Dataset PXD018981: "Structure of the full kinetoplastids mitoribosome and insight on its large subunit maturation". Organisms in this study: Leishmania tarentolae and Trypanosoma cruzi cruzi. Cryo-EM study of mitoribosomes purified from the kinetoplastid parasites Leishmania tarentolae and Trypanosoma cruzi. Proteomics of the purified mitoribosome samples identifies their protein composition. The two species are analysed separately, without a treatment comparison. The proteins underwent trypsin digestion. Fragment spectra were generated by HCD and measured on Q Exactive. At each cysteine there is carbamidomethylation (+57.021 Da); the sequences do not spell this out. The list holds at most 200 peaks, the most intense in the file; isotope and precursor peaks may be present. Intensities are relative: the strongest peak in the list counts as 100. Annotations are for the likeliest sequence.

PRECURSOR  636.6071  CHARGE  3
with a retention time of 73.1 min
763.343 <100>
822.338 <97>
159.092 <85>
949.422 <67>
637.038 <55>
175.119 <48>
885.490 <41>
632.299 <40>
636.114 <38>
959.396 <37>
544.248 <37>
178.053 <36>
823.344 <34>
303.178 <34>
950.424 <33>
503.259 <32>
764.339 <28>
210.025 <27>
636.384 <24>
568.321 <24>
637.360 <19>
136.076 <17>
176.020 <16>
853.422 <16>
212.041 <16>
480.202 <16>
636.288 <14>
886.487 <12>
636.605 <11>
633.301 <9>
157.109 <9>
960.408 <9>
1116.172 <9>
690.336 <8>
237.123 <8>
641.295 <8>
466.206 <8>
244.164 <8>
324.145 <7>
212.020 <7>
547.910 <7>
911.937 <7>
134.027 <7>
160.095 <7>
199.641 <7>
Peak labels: immonium Y (136.076), y1-H2O (157.109), immonium W (159.092), immonium W iso1 (160.095), y1 (175.119), y2 (303.178), internal HW (324.145), y7-H2O++ (466.206), b8++ (480.202), y4 (503.259), b5 (544.248), y5 (632.299), y5 iso1 (633.301), parent+++ (636.605), y6 (763.343), b7 (822.338), b7 iso1 (823.344), y7 (949.422), y7 iso1 (950.424), b8 (959.396), b8 iso1 (960.408)
Hits:
#1 RQGSDYDHWMEAEQR, 0.99
Modified residues: none
Elemental formula: C79H114N26O28S
Precursor error: -1.1 ppm
Species: Leishmania tarentolae